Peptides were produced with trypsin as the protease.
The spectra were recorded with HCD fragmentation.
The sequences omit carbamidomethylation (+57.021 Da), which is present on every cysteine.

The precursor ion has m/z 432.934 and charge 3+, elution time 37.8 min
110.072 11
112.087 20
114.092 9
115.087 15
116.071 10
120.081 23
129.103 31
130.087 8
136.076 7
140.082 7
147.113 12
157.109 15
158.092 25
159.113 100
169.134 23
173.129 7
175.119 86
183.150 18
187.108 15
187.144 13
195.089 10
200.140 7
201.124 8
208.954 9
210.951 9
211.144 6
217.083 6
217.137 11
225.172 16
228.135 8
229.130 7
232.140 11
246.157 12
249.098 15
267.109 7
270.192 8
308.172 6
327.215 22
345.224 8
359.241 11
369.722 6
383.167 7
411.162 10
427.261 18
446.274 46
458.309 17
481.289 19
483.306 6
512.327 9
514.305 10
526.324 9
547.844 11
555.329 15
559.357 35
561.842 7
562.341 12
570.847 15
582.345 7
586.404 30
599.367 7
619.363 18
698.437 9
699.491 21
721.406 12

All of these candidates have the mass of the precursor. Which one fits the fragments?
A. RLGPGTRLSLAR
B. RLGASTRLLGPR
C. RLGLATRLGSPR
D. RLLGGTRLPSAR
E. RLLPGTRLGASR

A, i.e. RLGPGTRLSLAR. A count of matched b and y ions gives 13 for A, 6 for B, 6 for C, 7 for D and 5 for E.

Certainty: very high, 99%
Marked peaks: 175.12 = y1 +R; 246.16 = y2 +A; 359.24 = y3 +L; 446.27 = y4 +S; 559.36 = y5 +L; 514.31 = y10++; 570.85 = y11++ +L; 270.19 = b2 +RL; 327.22 = b3 +G; 481.29 = b5 +PG; 369.72 = b7++ +TR; 526.32 = b10++ +LSL; 561.84 = b11++ +A; 157.11 = y1-H2O; 158.09 = y1-NH3; 229.13 = y2-NH3; 698.44 = y6-NH3; 232.14 = b5-H2O++; 721.41 = b7-NH3; 427.26 = prec-NH3+++; 112.09 = R-NH3 immonium